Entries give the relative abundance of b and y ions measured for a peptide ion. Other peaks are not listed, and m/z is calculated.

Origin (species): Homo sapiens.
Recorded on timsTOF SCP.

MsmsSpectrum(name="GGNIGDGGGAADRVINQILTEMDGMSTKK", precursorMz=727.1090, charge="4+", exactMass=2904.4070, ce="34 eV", peaks={342.177: (50, "b(4)"), 399.199: (30, "b(5)"), 449.212: (61, "y(8)(2+)"), 463.287: (26, "y(4)"), 564.257: (55, "y(10)(2+)"), 594.328: (31, "y(5)"), 620.799: (100, "y(11)(2+)"), 651.349: (16, "y(6)"), 741.371: (40, "y(13)(2+)"), 798.392: (63, "y(14)(2+)"), 897.417: (35, "y(8)"), 982.519: (27, "y(17)(2+)"), 1026.459: (38, "y(9)"), 1127.507: (20, "y(10)"), 1240.591: (20, "y(11)"), 1665.830: (4, "b(18)")})

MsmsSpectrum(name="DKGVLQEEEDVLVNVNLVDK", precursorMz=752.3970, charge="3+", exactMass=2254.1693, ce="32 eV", peaks={361.208: (77, "y(3)"), 400.219: (89, "b(4)"), 474.292: (76, "y(4)"), 507.303: (96, "y(9)(2+)"), 513.303: (71, "b(5)"), 514.748: (45, "b(9)(2+)"), 572.262: (70, "b(10)(2+)"), 588.335: (76, "y(5)"), 621.796: (83, "b(11)(2+)"), 687.404: (99, "y(6)"), 727.872: (100, "b(13)(2+)"), 801.446: (90, "y(7)"), 900.515: (70, "y(8)"), 1013.599: (30, "y(9)"), 1143.516: (45, "b(10)")})

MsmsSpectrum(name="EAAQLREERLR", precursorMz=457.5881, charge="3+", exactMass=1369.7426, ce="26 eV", peaks={201.087: (24, "b(2)"), 287.177: (50, "y(4)(2+)"), 288.203: (50, "y(2)"), 429.749: (49, "y(6)(2+)"), 444.304: (24, "y(3)"), 486.291: (65, "y(7)(2+)"), 542.281: (46, "b(9)(2+)"), 550.320: (59, "y(8)(2+)"), 573.347: (39, "y(4)"), 585.839: (48, "y(9)(2+)"), 598.823: (59, "b(10)(2+)"), 621.357: (100, "y(10)(2+)"), 669.368: (40, "b(6)"), 702.389: (5, "y(5)"), 798.410: (51, "b(7)"), 858.490: (22, "y(6)")})

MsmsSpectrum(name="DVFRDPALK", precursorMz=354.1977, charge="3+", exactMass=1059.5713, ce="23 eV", peaks={260.197: (47, "y(2)"), 350.211: (71, "y(6)(2+)"), 423.745: (100, "y(7)(2+)"), 428.287: (48, "y(4)"), 518.272: (38, "b(4)"), 543.314: (53, "y(5)"), 633.299: (40, "b(5)")})

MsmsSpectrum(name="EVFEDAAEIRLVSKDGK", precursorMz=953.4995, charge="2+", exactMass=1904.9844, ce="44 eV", peaks={319.161: (100, "y(3)"), 534.288: (77, "y(5)"), 620.256: (73, "b(5)"), 633.357: (86, "y(6)"), 746.441: (73, "y(7)"), 891.373: (23, "b(8)")})

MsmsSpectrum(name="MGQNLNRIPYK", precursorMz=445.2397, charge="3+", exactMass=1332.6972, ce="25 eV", peaks={310.176: (62, "y(2)"), 407.229: (100, "y(3)"), 509.296: (73, "y(8)(2+)"), 573.325: (48, "y(9)(2+)"), 601.836: (83, "y(10)(2+)"), 790.457: (39, "y(6)"), 814.399: (28, "b(7)"), 1017.584: (42, "y(8)")})

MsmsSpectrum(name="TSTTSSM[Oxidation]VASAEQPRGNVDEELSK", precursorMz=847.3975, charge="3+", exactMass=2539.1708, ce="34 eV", peaks={290.135: (62, "b(3)"), 478.214: (55, "b(5)"), 605.314: (85, "y(5)"), 622.318: (69, "y(11)(2+)"), 686.347: (55, "y(12)(2+)"), 712.282: (35, "b(7)"), 750.868: (55, "y(13)(2+)"), 786.387: (100, "y(14)(2+)"), 804.370: (73, "b(16)(2+)"), 811.350: (20, "b(8)"), 829.903: (89, "y(15)(2+)"), 865.421: (27, "y(16)(2+)"), 914.955: (62, "y(17)(2+)"), 988.473: (49, "y(18)(2+)"), 1031.989: (64, "y(19)(2+)"), 1040.456: (27, "b(11)"), 1075.505: (31, "y(20)(2+)"), 1126.029: (65, "y(21)(2+)")})

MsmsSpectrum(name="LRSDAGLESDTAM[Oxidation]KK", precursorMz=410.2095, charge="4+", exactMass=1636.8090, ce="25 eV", peaks={270.192: (32, "b(2)"), 275.208: (33, "y(2)"), 297.668: (50, "y(5)(2+)"), 300.659: (18, "b(6)(2+)"), 355.181: (41, "y(6)(2+)"), 357.224: (24, "b(3)"), 422.243: (30, "y(3)"), 463.218: (34, "y(8)(2+)"), 472.251: (100, "b(4)"), 493.280: (16, "y(4)"), 519.760: (26, "y(9)(2+)"), 543.289: (29, "b(5)"), 548.271: (22, "y(10)(2+)"), 583.790: (34, "y(11)(2+)"), 594.328: (36, "y(5)"), 600.310: (71, "b(6)"), 709.355: (42, "y(6)"), 713.394: (24, "b(7)"), 796.387: (47, "y(7)"), 842.437: (30, "b(8)"), 925.430: (38, "y(8)")})

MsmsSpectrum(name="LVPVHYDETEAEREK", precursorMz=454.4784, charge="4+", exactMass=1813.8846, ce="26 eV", peaks={316.672: (100, "y(5)(2+)"), 432.257: (40, "y(3)"), 496.238: (89, "y(8)(2+)"), 553.752: (67, "y(9)(2+)"), 561.299: (43, "y(4)"), 632.336: (68, "y(5)"), 703.813: (81, "y(11)(2+)"), 709.403: (65, "b(6)"), 753.347: (88, "y(12)(2+)"), 761.379: (93, "y(6)"), 862.427: (19, "y(7)"), 1269.559: (43, "y(10)")})

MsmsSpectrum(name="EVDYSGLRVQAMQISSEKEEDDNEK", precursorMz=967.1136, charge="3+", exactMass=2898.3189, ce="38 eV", peaks={344.145: (49, "b(3)"), 390.198: (42, "y(3)"), 503.720: (99, "y(8)(2+)"), 505.225: (41, "y(4)"), 609.809: (100, "b(11)(2+)"), 749.295: (49, "y(6)"), 876.883: (21, "y(15)(2+)"), 878.337: (90, "y(7)"), 1255.571: (47, "b(22)(2+)")})

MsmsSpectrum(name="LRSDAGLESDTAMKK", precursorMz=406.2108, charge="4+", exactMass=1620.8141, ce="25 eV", peaks={275.208: (48, "y(2)"), 300.659: (76, "b(6)(2+)"), 390.700: (82, "y(7)(2+)"), 406.248: (10, "y(3)"), 455.221: (19, "y(8)(2+)"), 472.251: (100, "b(4)"), 477.285: (66, "y(4)"), 543.289: (35, "b(5)"), 578.333: (44, "y(5)"), 600.310: (67, "b(6)"), 693.360: (12, "y(6)"), 713.394: (41, "b(7)"), 780.392: (79, "y(7)"), 909.435: (31, "y(8)")})